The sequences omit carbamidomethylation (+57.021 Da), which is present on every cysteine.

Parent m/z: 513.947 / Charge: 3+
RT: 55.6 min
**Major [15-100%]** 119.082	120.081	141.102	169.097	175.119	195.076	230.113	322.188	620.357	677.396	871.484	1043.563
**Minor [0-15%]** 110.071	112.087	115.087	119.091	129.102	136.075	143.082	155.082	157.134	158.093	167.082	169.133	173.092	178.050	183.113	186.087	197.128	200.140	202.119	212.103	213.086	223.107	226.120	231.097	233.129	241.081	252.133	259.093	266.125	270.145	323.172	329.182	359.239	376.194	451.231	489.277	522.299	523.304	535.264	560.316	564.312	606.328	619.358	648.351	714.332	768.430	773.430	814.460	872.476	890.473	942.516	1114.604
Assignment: TQVPATAGHLLEFR
Chance of being right: 0.99
Formula: C69H110N20O20
Calculated monoisotopic mass: 1538.8205 Da
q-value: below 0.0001
Precursor neutral mass: 1538.819 Da
Residues the ladder does not order: T1-Q2
Interpreted peaks: 230.113 b2, 120.081 imm(F), 322.188 y2, 175.119 y1, 871.484 y7, 141.102 internal-PA-CO, 1043.563 y9, 169.097 internal-PA, 677.396 y5, 942.516 y8, 564.312 y4, 110.071 imm(H), 1114.604 y10, 814.460 y6, 212.103 b2-H2O, 270.145 internal-PAT, 329.182 b3, 252.133 internal-PAT-H2O, 213.086 b2-NH3, 451.231 y3, 202.119 a2, 535.264 internal-PATAGH, 158.093 y1-NH3, 173.092 internal-AT, 197.128 internal-VP, 112.087 imm(R-NH3), 606.328 y11++, 169.133 internal-VP-CO, 226.120 y3++, 155.082 internal-AT-H2O, 266.125 internal-AGH

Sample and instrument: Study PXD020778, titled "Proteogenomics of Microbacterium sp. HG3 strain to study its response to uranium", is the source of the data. The material is from Microbacterium sp. Recorded for this sample: strain: HG3. Digestion was done with trypsin. The instrument in this experiment was Q Exactive HF.